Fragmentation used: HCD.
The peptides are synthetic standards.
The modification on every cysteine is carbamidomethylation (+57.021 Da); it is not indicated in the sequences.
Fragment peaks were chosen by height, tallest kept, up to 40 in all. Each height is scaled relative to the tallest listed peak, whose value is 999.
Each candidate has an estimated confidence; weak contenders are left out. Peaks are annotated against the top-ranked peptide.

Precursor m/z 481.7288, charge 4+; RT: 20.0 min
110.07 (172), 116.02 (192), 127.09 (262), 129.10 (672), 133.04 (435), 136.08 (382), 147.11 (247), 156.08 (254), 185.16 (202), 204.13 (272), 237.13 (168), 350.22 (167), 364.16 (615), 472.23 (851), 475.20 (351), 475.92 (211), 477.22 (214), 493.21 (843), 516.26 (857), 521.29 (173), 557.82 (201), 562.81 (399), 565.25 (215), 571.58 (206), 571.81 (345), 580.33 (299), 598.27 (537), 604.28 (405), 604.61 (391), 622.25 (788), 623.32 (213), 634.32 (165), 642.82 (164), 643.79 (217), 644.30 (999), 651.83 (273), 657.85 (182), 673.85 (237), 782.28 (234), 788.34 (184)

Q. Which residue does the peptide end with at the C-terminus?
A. Lysine (K)

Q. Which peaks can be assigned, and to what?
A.
y1 +K 147.11
y2 +G 204.13
y3 +C 364.16
y4 +E 493.21
y5 +E 622.25
y6 +C 782.28
b3 +IVH 350.22
b9++ 521.29
b10++ +T 571.81
b11++ +C 651.83
y1-H2O 129.10
y4-H2O 475.20
b10-H2O++ 562.81
b11-H2O++ 642.82
a2 185.16
p-H2O++++ 477.22
VH internal 237.13
immonium H 110.07
immonium C(cam) 133.04
immonium Y 136.08

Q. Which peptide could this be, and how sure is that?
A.
1) IVHTGEKLYTCEECGK: 99%

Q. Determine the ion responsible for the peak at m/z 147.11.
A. For m/z 147.11, the assignment is y1: the last residue (K), charge 1+.